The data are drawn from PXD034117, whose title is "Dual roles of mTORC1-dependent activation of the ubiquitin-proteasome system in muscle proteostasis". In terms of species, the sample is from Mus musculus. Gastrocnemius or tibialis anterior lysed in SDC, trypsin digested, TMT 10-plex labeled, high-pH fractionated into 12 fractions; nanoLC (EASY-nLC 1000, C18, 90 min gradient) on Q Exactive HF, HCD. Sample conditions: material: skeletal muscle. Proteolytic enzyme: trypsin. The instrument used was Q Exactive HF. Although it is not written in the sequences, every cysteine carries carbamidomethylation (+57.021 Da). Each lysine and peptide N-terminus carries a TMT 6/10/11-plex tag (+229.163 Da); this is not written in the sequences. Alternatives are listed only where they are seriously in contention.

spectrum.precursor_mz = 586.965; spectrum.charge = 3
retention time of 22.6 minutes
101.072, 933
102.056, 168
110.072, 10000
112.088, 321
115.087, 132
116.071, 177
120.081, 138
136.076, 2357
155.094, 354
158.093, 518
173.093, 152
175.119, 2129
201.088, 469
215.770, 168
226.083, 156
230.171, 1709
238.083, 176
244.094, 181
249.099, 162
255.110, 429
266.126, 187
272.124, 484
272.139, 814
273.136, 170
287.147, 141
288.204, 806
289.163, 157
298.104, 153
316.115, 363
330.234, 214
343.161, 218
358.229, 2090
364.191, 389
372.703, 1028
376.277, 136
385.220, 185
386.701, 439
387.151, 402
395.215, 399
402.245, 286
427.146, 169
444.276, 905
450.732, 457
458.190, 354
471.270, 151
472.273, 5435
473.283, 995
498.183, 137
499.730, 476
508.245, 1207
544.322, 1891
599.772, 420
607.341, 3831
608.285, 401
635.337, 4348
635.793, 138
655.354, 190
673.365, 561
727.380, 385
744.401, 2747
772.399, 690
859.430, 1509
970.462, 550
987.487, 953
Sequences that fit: {"QNYHQDAEAAINR": 0.99}
Mods: only the fixed ones
Elemental formula: C71[13C]4H116N23[15N]O25
Monoisotopic mass: 1757.8648 Da
Share of listed intensity explained: 93%
Cleavages seen: 12 of 12
From protein: Ferritin heavy chain (Fth1, P09528)
Protein positions: 11-23
Organism: Mus musculus
Assigned peaks:
- Q immonium, 101.07
- E immonium, 102.06
- H immonium, 110.07
- R-NH3 immonium, 112.09
- Y immonium, 136.08
- y1-NH3+, 158.09
- int. AE-CO, 173.09
- y1+, 175.12
- int. AE, 201.09
- intact tag, 230.17
- int. QD, 244.09
- int. HQ, 266.13
- int. AEA, 272.12
- y2-NH3+, 272.14
- y2+, 289.16
- int. DAE-H2O, 298.10
- int. DAE, 316.12
- a1+, 330.23
- int. AEAA, 343.16
- b1+, 358.23
- y7-NH3++, 364.19
- y7++, 372.70
- y3-NH3+, 385.22
- b4++, 386.70
- int. DAEA, 387.15
- y3+, 402.25
- a2+, 444.28
- b5++, 450.73
- b2+, 472.27
- y4+, 473.28
- b6-NH3++, 499.73
- b6++, 508.25
- y5+, 544.32
- b8-NH3++, 599.77
- a3+, 607.34
- b8++, 608.29
- b3+, 635.34
- y11-NH3++, 635.79
- y6-H2O+, 655.35
- y6+, 673.37
- y7-NH3+, 727.38
- y7+, 744.40
- b4+, 772.40
- y8+, 859.43
- y9-NH3+, 970.46
- y9+, 987.49